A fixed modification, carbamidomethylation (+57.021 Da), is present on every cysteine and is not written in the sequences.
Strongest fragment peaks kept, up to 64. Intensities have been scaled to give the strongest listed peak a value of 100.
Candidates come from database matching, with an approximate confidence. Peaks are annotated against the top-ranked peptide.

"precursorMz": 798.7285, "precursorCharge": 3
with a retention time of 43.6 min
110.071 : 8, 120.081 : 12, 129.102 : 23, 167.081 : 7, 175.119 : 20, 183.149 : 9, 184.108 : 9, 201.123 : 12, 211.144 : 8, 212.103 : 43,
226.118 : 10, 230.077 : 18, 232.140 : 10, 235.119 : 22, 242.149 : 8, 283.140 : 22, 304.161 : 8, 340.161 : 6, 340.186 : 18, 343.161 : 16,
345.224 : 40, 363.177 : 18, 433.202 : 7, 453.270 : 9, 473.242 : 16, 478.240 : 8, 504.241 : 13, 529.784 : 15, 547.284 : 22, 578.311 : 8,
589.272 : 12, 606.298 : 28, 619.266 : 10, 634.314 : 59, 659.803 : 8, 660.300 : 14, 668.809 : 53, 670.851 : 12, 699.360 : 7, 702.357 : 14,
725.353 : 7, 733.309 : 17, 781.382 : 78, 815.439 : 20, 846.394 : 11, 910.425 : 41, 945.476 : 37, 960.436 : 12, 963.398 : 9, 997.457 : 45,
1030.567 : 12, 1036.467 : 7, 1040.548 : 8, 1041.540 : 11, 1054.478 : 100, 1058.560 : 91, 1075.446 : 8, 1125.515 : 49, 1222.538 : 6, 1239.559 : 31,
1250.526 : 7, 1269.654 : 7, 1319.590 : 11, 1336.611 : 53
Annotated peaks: 175.119 = y1 +R | 232.140 = y2 +G | 345.224 = y3 +L | 547.284 = y5 +SD | 634.314 = y6 +S | 781.382 = y7 +F | 910.425 = y8 +E | 997.457 = y9 +S | 1054.478 = y10 +G | 1125.515 = y11 +A | 1239.559 = y12 +N | 1336.611 = y13 +P | 668.809 = y13++ | 725.353 = y14++ +L | 478.240 = b4 | 606.298 = b5 +Q | 945.476 = b8 +PLE | 473.242 = b8++ | 1058.560 = b9 +L | 529.784 = b9++ | 578.311 = b10++ +P | 1269.654 = b11 +N | 670.851 = b12++ +A | 699.360 = b13++ +G | 1036.467 = y10-H2O | 1222.538 = y12-NH3 | 1319.590 = y13-NH3 | 659.803 = y13-H2O++ | 660.300 = y13-NH3++ | 226.118 = b2-H2O | 589.272 = b5-NH3 | 1040.548 = b9-H2O | 1041.540 = b9-NH3 | 1030.567 = a9 | 183.149 = int. PL-CO | 184.108 = int. PN-CO | 211.144 = int. PL | 212.103 = int. PN | 235.119 = int. PH | 283.140 = int. PNA | 340.161 = int. PNAG | 340.186 = int. PLE | 363.177 = int. PHQ | 453.270 = int. PLEL | 702.357 = int. PHQPLE | 110.071 = imm H | 120.081 = imm F
Candidate sequences:
#1 DKPHQPLELPNAGSEFSSDLGR | highly likely
Modifications: none | Formula: C103H160N30O36 | Calculated monoisotopic mass: 2393.1612 Da | Share of listed intensity explained: 85% | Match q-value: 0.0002 | Organism: Homo sapiens | Neutral mass: 2393.164 Da | Residues whose order the peaks leave open: D1-H4, P6-E8, S18-D19

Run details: Material from Homo sapiens was analysed. Sample conditions: material: right atrium biopsy; clinical group: mitral valve regurgitation; fraction: 9. The sample was digested using trypsin. Acquired on Q Exactive with HCD.